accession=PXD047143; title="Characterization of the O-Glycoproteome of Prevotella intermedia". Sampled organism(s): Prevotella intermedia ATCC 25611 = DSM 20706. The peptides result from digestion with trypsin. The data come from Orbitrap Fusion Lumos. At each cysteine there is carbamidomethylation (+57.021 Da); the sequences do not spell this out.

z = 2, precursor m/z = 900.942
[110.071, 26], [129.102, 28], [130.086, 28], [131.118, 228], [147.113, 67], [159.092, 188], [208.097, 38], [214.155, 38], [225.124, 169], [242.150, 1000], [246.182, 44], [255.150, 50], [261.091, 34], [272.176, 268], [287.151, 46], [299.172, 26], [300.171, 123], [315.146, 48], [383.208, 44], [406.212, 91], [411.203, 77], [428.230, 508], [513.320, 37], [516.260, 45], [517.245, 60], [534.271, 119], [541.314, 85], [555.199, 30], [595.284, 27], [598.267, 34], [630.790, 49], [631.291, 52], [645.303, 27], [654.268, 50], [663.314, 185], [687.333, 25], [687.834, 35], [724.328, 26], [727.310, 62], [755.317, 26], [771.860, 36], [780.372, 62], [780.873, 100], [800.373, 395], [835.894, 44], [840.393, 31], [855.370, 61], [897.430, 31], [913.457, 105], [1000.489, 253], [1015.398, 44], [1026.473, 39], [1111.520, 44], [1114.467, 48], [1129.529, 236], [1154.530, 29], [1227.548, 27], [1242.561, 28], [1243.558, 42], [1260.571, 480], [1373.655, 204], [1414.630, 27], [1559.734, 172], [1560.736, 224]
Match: LQWIMESIHEQCVK
How sure: very high
Calculated monoisotopic mass: 1799.8699 Da; Matched intensity: 86%; Stretches of unproven order: L1-Q2
Peaks accounted for:
[110.071, 26] "H immonium", [129.102, 28] "y1-18", [130.086, 28] "y1-17", [131.118, 228] "none", [147.113, 67] "y1", [159.092, 188] "W immonium", [208.097, 38] "none", [214.155, 38] "a2", [225.124, 169] "b2-17", [242.150, 1000] "b2", [246.182, 44] "y2", [255.150, 50] "none", [261.091, 34] "internal ME", [272.176, 268] "internal WI-28", [287.151, 46] "internal QW-28", [299.172, 26] "none", [300.171, 123] "internal WI", [315.146, 48] "internal QW", [383.208, 44] "none", [406.212, 91] "y3", [411.203, 77] "b3-17", [428.230, 508] "b3", [513.320, 37] "a4", [516.260, 45] "y4-18", [517.245, 60] "y4-17", [534.271, 119] "y4", [541.314, 85] "b4", [555.199, 30] "internal HEQC", [595.284, 27] "none", [598.267, 34] "none", [630.790, 49] "y10^2", [631.291, 52] "y10^2 iso1", [645.303, 27] "y5-18", [654.268, 50] "none", [663.314, 185] "y5", [687.333, 25] "y11^2", [687.834, 35] "y11^2 iso1", [724.328, 26] "none", [727.310, 62] "none", [755.317, 26] "none", [771.860, 36] "y12-17^2", [780.372, 62] "y12^2", [780.873, 100] "y12^2 iso1", [800.373, 395] "y6", [835.894, 44] "y13-17^2", [840.393, 31] "none", [855.370, 61] "none", [897.430, 31] "none", [913.457, 105] "y7", [1000.489, 253] "y8", [1015.398, 44] "none", [1026.473, 39] "none", [1111.520, 44] "y9-18", [1114.467, 48] "none", [1129.529, 236] "y9", [1154.530, 29] "none", [1227.548, 27] "none", [1242.561, 28] "y10-18", [1243.558, 42] "y10-18 iso1", [1260.571, 480] "y10", [1373.655, 204] "y11", [1414.630, 27] "none", [1559.734, 172] "y12", [1560.736, 224] "y12 iso1"